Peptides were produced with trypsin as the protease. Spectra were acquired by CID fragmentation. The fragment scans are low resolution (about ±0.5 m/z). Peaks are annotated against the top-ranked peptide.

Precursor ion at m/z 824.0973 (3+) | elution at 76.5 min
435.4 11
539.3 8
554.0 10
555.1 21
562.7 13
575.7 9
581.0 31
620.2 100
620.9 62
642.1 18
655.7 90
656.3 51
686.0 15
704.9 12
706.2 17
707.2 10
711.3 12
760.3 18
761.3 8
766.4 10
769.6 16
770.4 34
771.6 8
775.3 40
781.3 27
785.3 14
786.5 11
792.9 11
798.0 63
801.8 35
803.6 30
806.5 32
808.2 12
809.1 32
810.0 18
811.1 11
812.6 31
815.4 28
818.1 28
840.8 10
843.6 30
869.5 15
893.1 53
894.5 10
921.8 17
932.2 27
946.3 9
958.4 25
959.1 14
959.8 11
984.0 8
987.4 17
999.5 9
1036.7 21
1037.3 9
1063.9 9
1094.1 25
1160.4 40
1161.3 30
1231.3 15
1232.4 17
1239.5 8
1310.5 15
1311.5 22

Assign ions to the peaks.
435.4 -> b6++ | 555.1 -> y5+ | 562.7 -> b9++ | 581.0 -> y10++ | 620.2 -> b10++ | 655.7 -> b11++ | 686.0 -> y6+ | 711.3 -> b4+ | 775.3 -> b20+++ | 785.3 -> y7+ | 801.8 -> y15++ | 818.1 -> prec-H2O+++ | 843.6 -> b14++ | 869.5 -> b6+ | 893.1 -> b15++ | 932.2 -> y8+ | 958.4 -> b16++ | 987.4 -> b17++ | 1036.7 -> b18++ | 1160.4 -> y10+ | 1161.3 -> y10+ 13C | 1231.3 -> y11+ | 1239.5 -> b10+ | 1310.5 -> b11+

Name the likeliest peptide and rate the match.
(+229.16)-RVIISAPSADAPMFVMGVNHE
Posterior probability: 0.99
Other candidates: -